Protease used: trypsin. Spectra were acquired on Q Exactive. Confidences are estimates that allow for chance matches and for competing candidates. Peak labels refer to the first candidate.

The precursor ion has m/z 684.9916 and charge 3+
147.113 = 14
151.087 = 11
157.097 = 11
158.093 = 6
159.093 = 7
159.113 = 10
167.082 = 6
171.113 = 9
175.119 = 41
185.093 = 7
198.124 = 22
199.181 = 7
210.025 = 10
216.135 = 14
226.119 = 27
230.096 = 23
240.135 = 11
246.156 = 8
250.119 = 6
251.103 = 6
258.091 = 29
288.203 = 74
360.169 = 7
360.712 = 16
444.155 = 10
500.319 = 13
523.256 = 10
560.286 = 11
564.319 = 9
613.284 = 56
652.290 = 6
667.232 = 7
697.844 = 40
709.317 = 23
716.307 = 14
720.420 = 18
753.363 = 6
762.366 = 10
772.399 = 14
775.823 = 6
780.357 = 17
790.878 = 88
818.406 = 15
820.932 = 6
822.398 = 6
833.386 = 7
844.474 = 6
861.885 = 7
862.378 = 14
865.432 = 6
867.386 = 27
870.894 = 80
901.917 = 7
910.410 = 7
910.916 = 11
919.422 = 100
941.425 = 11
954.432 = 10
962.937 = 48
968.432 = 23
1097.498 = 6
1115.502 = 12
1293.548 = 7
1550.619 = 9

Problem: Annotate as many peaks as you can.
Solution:
  175.119 y1 +R
  288.203 y2 +L
  564.319 y4 +FE
  720.420 y5 +R
  360.712 y5 2+
  697.844 y11 2+
  762.366 y12 2+ +E
  790.878 y13 2+ +G
  870.894 y14 2+ +C[Carbamidomethyl]
  919.422 y15 2+ +P
  613.284 y15 3+
  962.937 y16 2+ +S
  216.135 b2 +KS
  157.097 b3 2+ +P
  716.307 b7
  158.093 y1-NH3
  753.363 y12-H2O 2+
  861.885 y14-H2O 2+
  862.378 y14-NH3 2+
  910.410 y15-H2O 2+
  910.916 y15-NH3 2+
  954.432 y16-NH3 2+
  198.124 b2-H2O
  167.082 internal-SP-H2O
  185.093 internal-SP
  230.096 internal-PC[Carbamidomethyl]-CO
  258.091 internal-PC[Carbamidomethyl]
  444.155 internal-PC[Carbamidomethyl]GE
  159.093 W immonium

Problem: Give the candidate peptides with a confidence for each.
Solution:
1. KSPC[Carbamidomethyl]GEGTNTWDRFELR - 0.99
Probably co-isolated: EKEDDVPQFTSAGENFDK (3+, m/z 685.98): y1 147.113, y4 523.256, y6 709.317, y7 780.357, y8 867.386, b8 941.425, y9 968.432, y10 1115.502